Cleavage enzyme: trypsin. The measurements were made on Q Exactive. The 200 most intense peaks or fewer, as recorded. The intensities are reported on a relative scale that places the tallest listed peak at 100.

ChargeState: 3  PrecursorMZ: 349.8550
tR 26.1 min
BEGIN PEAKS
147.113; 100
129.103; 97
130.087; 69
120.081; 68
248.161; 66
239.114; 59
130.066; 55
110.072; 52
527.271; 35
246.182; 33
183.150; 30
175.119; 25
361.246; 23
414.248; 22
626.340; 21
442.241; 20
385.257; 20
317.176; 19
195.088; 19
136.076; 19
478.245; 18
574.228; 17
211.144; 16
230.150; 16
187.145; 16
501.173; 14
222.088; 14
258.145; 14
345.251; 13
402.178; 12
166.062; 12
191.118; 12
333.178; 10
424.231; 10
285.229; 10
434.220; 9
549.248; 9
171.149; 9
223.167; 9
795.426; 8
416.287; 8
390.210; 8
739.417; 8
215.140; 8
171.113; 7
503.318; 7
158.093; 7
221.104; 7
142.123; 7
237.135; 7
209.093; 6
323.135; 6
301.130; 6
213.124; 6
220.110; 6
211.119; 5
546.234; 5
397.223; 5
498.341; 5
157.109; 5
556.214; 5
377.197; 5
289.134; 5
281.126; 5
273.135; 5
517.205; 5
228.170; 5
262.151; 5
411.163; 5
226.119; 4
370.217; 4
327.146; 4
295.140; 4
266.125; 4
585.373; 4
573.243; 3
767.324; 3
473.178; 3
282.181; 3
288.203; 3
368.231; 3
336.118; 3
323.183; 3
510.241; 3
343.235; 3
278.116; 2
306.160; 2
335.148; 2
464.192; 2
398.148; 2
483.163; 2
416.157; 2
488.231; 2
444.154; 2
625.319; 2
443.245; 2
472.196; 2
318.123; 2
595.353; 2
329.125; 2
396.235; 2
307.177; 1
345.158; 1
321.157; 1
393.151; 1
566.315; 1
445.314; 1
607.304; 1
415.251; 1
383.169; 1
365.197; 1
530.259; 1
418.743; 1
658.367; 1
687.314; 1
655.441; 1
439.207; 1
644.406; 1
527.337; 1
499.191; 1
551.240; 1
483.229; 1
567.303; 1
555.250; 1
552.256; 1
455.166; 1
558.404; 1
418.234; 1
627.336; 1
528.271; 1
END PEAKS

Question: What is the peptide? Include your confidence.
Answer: THYDGIITK (prob. 99%)

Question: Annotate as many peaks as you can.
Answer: 147.11 = y1, 248.16 = y2, 361.25 = y3, 239.11 = b2, 402.18 = b3, 517.21 = b4, 574.23 = b5, 687.31 = b6, 129.10 = y1-H2O, 130.09 = y1-NH3, 230.15 = y2-H2O, 343.24 = y3-H2O, 221.10 = b2-H2O, 499.19 = b4-H2O, 556.21 = b5-H2O, 211.12 = a2, 546.23 = a5, 336.12 = int YDG, 416.16 = int HYD, 473.18 = int HYDG, 110.07 = imm. H, 136.08 = imm. Y
Likely co-fragmented peptide: RPSTIPLVHQSR [z=4] - 175.12 = y1, 262.15 = y2, 390.21 = y3, 442.24 = b4, 527.27 = y4, 626.34 = y5